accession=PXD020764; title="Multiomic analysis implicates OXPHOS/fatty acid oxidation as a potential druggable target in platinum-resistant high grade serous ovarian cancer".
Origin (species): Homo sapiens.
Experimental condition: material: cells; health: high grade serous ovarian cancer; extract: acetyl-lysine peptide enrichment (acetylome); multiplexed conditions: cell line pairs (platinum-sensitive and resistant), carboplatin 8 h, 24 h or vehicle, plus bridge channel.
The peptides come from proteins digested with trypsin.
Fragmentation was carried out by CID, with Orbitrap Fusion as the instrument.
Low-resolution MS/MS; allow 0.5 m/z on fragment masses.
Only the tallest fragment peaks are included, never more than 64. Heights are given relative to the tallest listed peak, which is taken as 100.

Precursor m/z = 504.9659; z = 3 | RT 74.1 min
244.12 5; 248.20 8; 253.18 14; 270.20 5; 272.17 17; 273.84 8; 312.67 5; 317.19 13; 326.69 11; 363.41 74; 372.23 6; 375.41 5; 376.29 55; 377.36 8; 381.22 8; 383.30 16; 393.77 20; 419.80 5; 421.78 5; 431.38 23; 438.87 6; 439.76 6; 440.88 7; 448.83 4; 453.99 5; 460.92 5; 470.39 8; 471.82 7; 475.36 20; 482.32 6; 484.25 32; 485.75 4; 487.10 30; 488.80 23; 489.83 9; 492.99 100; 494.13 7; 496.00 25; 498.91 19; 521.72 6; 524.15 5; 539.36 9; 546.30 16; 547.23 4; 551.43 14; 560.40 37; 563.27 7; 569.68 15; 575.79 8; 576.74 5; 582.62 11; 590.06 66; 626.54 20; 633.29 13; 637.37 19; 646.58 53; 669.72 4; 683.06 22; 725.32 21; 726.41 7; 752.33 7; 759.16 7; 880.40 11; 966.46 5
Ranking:
1) (+229.16)-FFIDQSK(+42.01)K(+229.16) 99%
PTMs: a TMT 6/10/11-plex tag on the N-terminus, acetylation on K7 and a TMT 6/10/11-plex tag on K8 | Matched intensity: 25% | Bond coverage: 6 of 7 | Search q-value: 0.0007 | Taxon: Homo sapiens | Neutral mass: 1511.876 Da | Residues whose order the peaks leave open: F1-F2
Peaks accounted for: y1 at 376.29, y2 at 546.30, y2(2+) at 273.84, y3 at 633.29, y3(2+) at 317.19, y4(2+) at 381.22, y5(2+) at 438.87, b2 at 524.15, b3 at 637.37, b4 at 752.33, b5 at 880.40, b5(2+) at 440.88, b6(2+) at 484.25, b7(2+) at 569.68, b6-18(2+) at 475.36, precursor-18(3+) at 498.91, y2+i at 547.23